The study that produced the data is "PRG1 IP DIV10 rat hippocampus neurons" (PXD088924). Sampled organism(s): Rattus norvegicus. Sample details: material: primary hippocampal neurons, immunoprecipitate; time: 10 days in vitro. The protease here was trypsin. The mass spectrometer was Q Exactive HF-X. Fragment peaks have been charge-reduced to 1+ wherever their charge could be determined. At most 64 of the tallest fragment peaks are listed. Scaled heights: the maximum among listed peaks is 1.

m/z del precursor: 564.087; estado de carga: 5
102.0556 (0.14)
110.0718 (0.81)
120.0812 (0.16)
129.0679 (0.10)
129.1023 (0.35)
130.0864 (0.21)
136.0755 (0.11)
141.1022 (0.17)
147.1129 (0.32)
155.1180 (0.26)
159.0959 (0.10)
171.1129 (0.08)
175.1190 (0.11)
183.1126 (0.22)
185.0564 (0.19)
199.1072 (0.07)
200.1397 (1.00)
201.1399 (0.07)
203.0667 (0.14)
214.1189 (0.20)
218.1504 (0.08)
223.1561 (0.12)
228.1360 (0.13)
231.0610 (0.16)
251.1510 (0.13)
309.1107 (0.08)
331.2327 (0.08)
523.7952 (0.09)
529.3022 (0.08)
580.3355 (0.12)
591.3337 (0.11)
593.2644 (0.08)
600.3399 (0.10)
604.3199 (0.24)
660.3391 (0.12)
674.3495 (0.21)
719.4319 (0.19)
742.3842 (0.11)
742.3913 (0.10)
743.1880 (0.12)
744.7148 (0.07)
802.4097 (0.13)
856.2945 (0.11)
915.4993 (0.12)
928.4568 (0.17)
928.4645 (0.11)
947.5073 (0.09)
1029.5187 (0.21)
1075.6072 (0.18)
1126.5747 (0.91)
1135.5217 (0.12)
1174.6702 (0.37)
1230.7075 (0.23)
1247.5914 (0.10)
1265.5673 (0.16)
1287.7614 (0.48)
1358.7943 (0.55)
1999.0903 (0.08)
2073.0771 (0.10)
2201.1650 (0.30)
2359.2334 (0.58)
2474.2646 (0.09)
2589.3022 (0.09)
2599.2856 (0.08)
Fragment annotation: 147.1129 -> y1; 719.4319 -> y5; 1075.6072 -> y9; 1174.6702 -> y10; 1287.7614 -> y11; 1358.7943 -> y12; 1999.0903 -> y17; 2201.1650 -> y19; 2359.2334 -> y21; 2474.2646 -> y22; 2589.3022 -> y23; 228.1360 -> b2; 129.1023 -> y1-H2O; 130.0864 -> y1-NH3; 529.3022 -> y9-H2O(2+); 200.1397 -> a2; 129.0679 -> AG internal; 171.1129 -> VA internal; 185.0564 -> SD-H2O internal; 203.0667 -> SD internal; 231.0610 -> DD internal; 110.0718 -> immonium H; 136.0755 -> immonium Y
Best match: NIDDGTSDRPYSHALVAGIDRYPRK
Estimated confidence: good, 90%
Molecular formula: C121H190N38O40
Theoretical neutral mass: 2815.4002 Da
Bonds covered: 11 of 24
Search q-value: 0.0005
Stretches of unproven order: N1-I2, G5-T6, S7-D8, R9-H13, A17-D20, R21-R24